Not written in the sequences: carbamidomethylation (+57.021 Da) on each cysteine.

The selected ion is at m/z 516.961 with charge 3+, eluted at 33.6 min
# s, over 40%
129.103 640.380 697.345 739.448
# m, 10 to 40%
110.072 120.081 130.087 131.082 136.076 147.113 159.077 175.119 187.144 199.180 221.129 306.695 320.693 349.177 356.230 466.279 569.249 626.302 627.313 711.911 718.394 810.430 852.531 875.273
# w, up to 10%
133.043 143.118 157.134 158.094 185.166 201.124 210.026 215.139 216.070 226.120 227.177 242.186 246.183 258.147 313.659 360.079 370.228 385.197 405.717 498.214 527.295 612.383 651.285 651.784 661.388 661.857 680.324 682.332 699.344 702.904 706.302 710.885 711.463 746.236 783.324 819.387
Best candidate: LLRQEVIACYRK, almost certain, 99%
Theoretical neutral mass: 1547.8606 Da
Stretches of unproven order: R3-E5, Y10-R11
Ion assignments:
y5: 697.35
y1-H2O: 129.10
b6: 739.45
b5: 640.38
y6: 810.43
y1: 147.11
b5++: 320.69
imm. Y: 136.08
y5++: 349.18
y3: 466.28
y1-NH3: 130.09
b7: 852.53
y11++: 718.39
a2: 199.18
b6++: 370.23
y6++: 405.72
y10++: 661.86
int(LRQE): 527.30
y4++: 313.66
a5: 612.38
b2: 227.18
y5-NH3: 680.32
imm. C(cam): 133.04

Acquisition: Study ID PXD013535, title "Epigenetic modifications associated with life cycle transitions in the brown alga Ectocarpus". The sample was sourced from Ectocarpus siliculosus. Conditions of this sample: strain: Ec32; material: histones from isolated nuclei; extract: acid-extracted histones, SDS-PAGE gel band, protease digest. Protease for the digest: trypsin. Instrument: Q Exactive HF-X (fragmentation by HCD).